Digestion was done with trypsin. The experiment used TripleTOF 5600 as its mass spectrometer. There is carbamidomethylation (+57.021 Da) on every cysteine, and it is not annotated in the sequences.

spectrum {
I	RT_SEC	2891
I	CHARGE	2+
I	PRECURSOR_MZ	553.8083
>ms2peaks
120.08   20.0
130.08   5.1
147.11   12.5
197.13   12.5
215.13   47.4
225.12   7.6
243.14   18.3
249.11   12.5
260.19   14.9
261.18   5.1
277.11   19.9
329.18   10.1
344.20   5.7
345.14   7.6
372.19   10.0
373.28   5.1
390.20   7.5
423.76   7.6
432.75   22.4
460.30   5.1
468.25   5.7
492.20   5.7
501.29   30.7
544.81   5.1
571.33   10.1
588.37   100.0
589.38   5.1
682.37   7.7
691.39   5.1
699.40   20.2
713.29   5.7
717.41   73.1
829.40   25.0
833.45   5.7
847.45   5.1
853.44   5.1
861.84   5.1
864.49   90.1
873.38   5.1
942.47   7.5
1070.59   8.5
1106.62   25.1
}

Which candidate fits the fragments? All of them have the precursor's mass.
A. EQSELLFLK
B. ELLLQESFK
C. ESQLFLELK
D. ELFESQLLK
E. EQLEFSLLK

Chosen: D (ELFESQLLK). Match counts for b and y ions: 1 for A, 2 for B, 1 for C, 6 for D and 2 for E.

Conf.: 99%
Ions assigned:
m/z 373.28: y(3)
m/z 588.37: y(5)
m/z 717.41: y(6)
m/z 864.49: y(7)
m/z 432.75: y(7)++
m/z 390.20: b(3)
m/z 130.08: y(1)-NH3
m/z 699.40: y(6)-H2O
m/z 847.45: y(7)-NH3
m/z 225.12: b(2)-H2O
m/z 372.19: b(3)-H2O
m/z 829.40: b(7)-H2O
m/z 215.13: a(2)
m/z 329.18: int(SQL)
m/z 120.08: imm F